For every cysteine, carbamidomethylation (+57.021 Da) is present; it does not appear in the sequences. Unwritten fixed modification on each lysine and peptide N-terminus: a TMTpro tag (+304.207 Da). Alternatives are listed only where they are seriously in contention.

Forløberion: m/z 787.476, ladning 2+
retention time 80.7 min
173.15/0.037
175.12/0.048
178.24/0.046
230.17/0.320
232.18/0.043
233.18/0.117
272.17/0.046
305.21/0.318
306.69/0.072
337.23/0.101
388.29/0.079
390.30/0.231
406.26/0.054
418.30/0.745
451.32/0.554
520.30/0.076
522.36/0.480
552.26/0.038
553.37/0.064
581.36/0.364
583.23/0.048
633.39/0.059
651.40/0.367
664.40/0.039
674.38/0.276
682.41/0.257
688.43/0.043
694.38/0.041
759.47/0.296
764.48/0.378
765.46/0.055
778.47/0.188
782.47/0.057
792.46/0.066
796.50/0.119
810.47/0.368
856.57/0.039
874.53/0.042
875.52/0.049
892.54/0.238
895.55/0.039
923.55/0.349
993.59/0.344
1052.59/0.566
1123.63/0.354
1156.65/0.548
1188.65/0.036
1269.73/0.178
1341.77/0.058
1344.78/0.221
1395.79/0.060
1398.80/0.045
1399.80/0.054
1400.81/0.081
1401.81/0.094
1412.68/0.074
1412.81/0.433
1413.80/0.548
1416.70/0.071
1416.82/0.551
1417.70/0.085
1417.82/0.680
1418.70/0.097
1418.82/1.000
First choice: LYTQLEAK
Reliability: confident
Elemental formula: C60[13C]14H122N12[15N]4O20; Intensity explained: 53%; Bonds covered: 7 of 7; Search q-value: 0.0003; Source protein: Nesprin-2 (SYNE2, Q8WXH0); Protein positions: 2461-2468; Taxon: Homo sapiens
Ions assigned:
  451.32 y1
  522.36 y2
  651.40 y3
  764.48 y4
  892.54 y5
  993.59 y6
  1156.65 y7
  418.30 b1
  581.36 b2
  682.41 b3
  810.47 b4
  923.55 b5
  1052.59 b6
  1123.63 b7
  633.39 y3-H2O
  874.53 y5-H2O
  875.52 y5-NH3
  664.40 b3-H2O
  792.46 b4-H2O
  390.30 a1
  553.37 a2
  782.47 a4
  895.55 a5
  778.47 precursor-H2O(2+)
  305.21 cleaved tag

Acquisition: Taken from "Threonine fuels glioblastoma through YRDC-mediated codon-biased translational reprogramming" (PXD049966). Derived from Homo sapiens. The sample: strain: GSC456; material: glioblastoma stem cells; health: glioblastoma; fraction: 04. Protease used: trypsin. Fragmentation by HCD; spectra measured on Orbitrap Fusion Lumos.